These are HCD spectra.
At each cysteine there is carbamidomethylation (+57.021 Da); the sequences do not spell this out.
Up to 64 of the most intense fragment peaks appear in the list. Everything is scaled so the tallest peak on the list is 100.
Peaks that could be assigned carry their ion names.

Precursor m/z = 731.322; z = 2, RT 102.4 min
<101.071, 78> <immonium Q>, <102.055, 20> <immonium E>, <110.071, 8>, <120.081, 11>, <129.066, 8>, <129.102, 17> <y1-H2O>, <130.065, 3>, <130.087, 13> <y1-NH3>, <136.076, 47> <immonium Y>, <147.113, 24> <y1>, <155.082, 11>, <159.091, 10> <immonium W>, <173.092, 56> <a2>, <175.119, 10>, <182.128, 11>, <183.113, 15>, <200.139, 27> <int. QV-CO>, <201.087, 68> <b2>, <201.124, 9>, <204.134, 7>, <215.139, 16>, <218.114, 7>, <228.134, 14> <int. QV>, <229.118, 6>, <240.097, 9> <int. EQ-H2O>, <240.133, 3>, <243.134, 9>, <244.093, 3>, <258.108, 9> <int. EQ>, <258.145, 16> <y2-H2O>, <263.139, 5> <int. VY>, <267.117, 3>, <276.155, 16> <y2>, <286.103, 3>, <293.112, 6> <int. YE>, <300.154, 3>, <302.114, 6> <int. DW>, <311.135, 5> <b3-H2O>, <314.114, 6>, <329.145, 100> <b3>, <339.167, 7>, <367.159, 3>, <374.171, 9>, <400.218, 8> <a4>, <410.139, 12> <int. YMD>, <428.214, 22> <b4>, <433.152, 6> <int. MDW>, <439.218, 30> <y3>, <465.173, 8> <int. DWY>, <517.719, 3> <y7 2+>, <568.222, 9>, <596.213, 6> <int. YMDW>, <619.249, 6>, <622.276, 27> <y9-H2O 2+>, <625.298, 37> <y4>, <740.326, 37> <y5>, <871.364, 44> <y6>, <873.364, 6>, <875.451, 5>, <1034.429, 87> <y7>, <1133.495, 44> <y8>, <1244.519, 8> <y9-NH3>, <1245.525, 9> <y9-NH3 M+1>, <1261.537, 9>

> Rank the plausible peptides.
AEQVYMDWYEK 0.99

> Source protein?
U5 small nuclear ribonucleoprotein 200 kDa helicase (SNRNP200, O75643), residues 1386 to 1396.

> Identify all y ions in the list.
y1, y2, y3, y4, y5, y6, y7 and y8.

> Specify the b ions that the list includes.
b2, b3 and b4.